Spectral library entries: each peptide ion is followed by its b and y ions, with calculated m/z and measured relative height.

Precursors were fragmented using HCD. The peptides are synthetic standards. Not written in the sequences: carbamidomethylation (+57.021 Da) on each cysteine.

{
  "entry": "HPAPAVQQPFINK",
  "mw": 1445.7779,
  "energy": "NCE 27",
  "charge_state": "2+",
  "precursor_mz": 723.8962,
  "peak_list": [[147.113, 6, "y1"], [235.119, 100, "b2"], [261.156, 33, "y2"], [306.156, 23, "b3"], [351.190, 2, "b7++"], [374.240, 11, "y3"], [415.219, 8, "b8++"], [463.746, 7, "b9++"], [474.246, 1, "b5"], [521.308, 3, "y4"], [537.280, 5, "b10++"], [571.322, 61, "y10++"], [573.314, 4, "b6"], [593.822, 2, "b11++"], [606.840, 13, "y11++"], [618.361, 33, "y5"], [655.367, 63, "y12++"], [701.373, 6, "b7"], [746.420, 5, "y6"], [829.432, 22, "b8"], [874.478, 7, "y7"], [973.547, 6, "y8"], [1044.584, 3, "y9"], [1073.553, 12, "b10"], [1141.636, 64, "y10"], [1186.637, 18, "b11"], [1212.674, 64, "y11"], [1300.680, 5, "b12"], [1309.726, 20, "y12"]]
}

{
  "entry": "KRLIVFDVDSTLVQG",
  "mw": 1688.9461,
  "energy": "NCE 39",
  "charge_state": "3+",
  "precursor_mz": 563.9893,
  "peak_list": [[204.098, 64, "y2"], [285.203, 7, "b2"], [303.166, 12, "y3"], [305.724, 7, "b5++"], [379.258, 4, "b6++"], [398.287, 7, "b3"], [436.771, 71, "b7++"], [486.305, 25, "b8++"], [511.371, 20, "b4"], [543.819, 65, "b9++"], [587.335, 12, "b10++"], [610.440, 53, "b5"], [637.859, 9, "b11++"], [694.401, 7, "b12++"], [757.508, 21, "b6"], [872.535, 100, "b7"], [971.604, 31, "b8"], [1086.631, 37, "b9"], [1173.663, 10, "b10"], [1274.710, 13, "b11"], [1387.794, 6, "b12"]]
}

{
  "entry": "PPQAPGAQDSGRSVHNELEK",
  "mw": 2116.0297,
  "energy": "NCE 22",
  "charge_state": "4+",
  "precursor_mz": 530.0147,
  "peak_list": [[147.113, 15, "y1"], [276.155, 3, "y2"], [385.196, 4, "y6++"], [389.239, 3, "y3"], [394.208, 16, "b4"], [419.218, 30, "y11+++"], [457.560, 4, "y12+++"], [491.261, 2, "b5"], [495.911, 28, "b15+++"], [500.246, 34, "y13+++"], [523.925, 22, "y14+++"], [533.926, 6, "b16+++"], [548.283, 34, "b6"], [575.283, 16, "y16+++"], [576.940, 13, "b17+++"], [584.807, 9, "y10++"], [598.962, 7, "y17+++"], [614.634, 6, "b18+++"], [619.320, 41, "b7"], [628.323, 39, "y11++"], [632.325, 18, "y5"], [641.649, 3, "y18+++"], [657.649, 50, "b19+++"], [674.000, 19, "y19+++"], [674.834, 12, "b14++"], [685.837, 100, "y12++"], [743.363, 7, "b15++"], [747.378, 3, "b8"], [749.866, 25, "y13++"], [769.384, 4, "y6"], [813.895, 3, "y15++"], [862.405, 10, "b9"], [862.422, 10, "y16++"]]
}

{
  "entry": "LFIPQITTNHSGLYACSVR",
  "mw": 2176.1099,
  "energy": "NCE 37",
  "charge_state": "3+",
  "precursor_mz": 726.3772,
  "peak_list": [[175.119, 30, "y1"], [261.160, 100, "b2"], [575.277, 12, "y10++"], [592.287, 13, "y5"], [755.350, 22, "y6"], [789.888, 15, "y14++"], [868.435, 9, "y7"], [902.444, 34, "y16++"], [925.456, 41, "y8"], [1012.488, 63, "y9"], [1149.547, 22, "y10"], [1263.590, 13, "y11"], [1364.638, 14, "y12"], [1465.685, 21, "y13"]]
}

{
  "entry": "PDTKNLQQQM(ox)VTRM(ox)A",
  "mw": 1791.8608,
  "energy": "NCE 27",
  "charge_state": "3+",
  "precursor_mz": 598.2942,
  "peak_list": [[213.087, 34, "b2"], [237.090, 10, "y2"], [297.157, 2, "y5++"], [314.135, 9, "b3"], [335.182, 3, "b6++"], [370.675, 8, "y6++"], [393.191, 19, "y3"], [399.211, 19, "b7++"], [434.704, 15, "y7++"], [442.230, 11, "b4"], [463.241, 30, "b8++"], [494.239, 55, "y4"], [498.734, 26, "y8++"], [527.270, 33, "b9++"], [556.273, 12, "b5"], [562.763, 14, "y9++"], [593.308, 100, "y5"], [600.788, 32, "b10++"], [619.305, 6, "y10++"], [650.322, 12, "b11++"], [669.357, 18, "b6"], [700.846, 3, "b12++"], [740.343, 55, "y6"], [778.896, 9, "b13++"], [790.898, 45, "y13++"], [797.415, 26, "b7"], [848.411, 46, "y14++"], [852.414, 2, "b14++"], [868.402, 31, "y7"], [925.474, 14, "b8"], [996.460, 16, "y8"], [1053.532, 3, "b9"], [1124.519, 2, "y9"], [1237.603, 1, "y10"]]
}

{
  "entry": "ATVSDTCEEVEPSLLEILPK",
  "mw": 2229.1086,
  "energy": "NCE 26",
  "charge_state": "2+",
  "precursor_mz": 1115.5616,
  "peak_list": [[147.113, 3, "y1"], [244.166, 46, "y2"], [357.250, 27, "y3"], [359.193, 4, "b4"], [470.334, 8, "y4"], [474.219, 4, "b5"], [575.267, 7, "b6"], [599.376, 15, "y5"], [712.460, 11, "y6"], [735.298, 3, "b7"], [825.544, 4, "y7"], [828.432, 3, "y14++"], [864.340, 9, "b8"], [912.576, 4, "y8"], [979.985, 10, "y17++"], [993.383, 15, "b9"], [1009.629, 100, "y9"], [1092.451, 9, "b10"], [1138.672, 53, "y10"], [1221.494, 27, "b11"], [1237.740, 30, "y11"], [1366.783, 19, "y12"], [1495.825, 16, "y13"], [1631.747, 3, "b15"], [1655.856, 17, "y14"], [1756.904, 8, "y15"], [1871.931, 6, "y16"], [1873.874, 4, "b17"], [1986.958, 3, "b18"]]
}

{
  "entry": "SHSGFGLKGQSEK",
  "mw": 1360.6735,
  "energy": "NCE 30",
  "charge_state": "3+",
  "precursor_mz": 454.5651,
  "peak_list": [[147.113, 28, "y1"], [225.098, 68, "b2"], [276.155, 4, "y2"], [312.130, 6, "b3"], [338.685, 13, "y6++"], [363.187, 8, "y3"], [369.152, 2, "b4"], [395.227, 4, "y7++"], [423.738, 8, "y8++"], [436.225, 3, "b9++"], [491.246, 6, "y4"], [497.272, 7, "y9++"], [500.254, 5, "b10++"], [516.220, 5, "b5"], [525.783, 15, "y10++"], [543.770, 4, "b11++"], [548.267, 55, "y5"], [569.299, 100, "y11++"], [573.242, 21, "b6"], [608.291, 6, "b12++"], [637.828, 3, "y12++"], [676.362, 23, "y6"], [686.326, 15, "b7"], [789.446, 2, "y7"], [814.421, 2, "b8"], [846.468, 6, "y8"]]
}

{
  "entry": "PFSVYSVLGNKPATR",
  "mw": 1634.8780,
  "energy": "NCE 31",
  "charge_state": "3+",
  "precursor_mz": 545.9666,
  "peak_list": [[175.119, 6, "y1"], [222.632, 2, "y4++"], [245.128, 32, "b2"], [276.167, 3, "y2"], [286.679, 2, "y5++"], [332.160, 24, "b3"], [343.701, 2, "y6++"], [347.204, 1, "y3"], [372.212, 6, "y7++"], [428.754, 14, "y8++"], [431.229, 6, "b4"], [444.257, 58, "y4"], [478.288, 6, "y9++"], [521.804, 19, "y10++"], [572.352, 8, "y5"], [594.292, 5, "b5"], [603.336, 45, "y11++"], [652.870, 17, "y12++"], [681.324, 5, "b6"], [686.394, 9, "y6"], [696.386, 100, "y13++"], [743.416, 47, "y7"], [769.920, 51, "y14++"], [780.393, 3, "b7"], [856.500, 31, "y8"], [955.568, 5, "y9"], [1042.600, 10, "y10"], [1205.664, 6, "y11"]]
}

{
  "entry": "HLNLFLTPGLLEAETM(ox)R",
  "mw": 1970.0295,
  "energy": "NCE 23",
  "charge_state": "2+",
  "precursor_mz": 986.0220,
  "peak_list": [[175.119, 3, "y1"], [251.150, 56, "b2"], [365.193, 13, "b3"], [423.202, 4, "y3"], [478.277, 34, "b4"], [623.282, 7, "y5"], [625.346, 43, "b5"], [738.430, 53, "b6"], [752.324, 6, "y6"], [839.477, 72, "b7"], [865.408, 10, "y7"], [917.493, 2, "y16++"], [978.492, 21, "y8"], [1035.514, 2, "y9"], [1106.636, 6, "b10"], [1132.567, 100, "y10"], [1219.720, 2, "b11"], [1233.614, 45, "y11"], [1346.698, 28, "y12"], [1493.767, 17, "y13"], [1720.894, 11, "y15"]]
}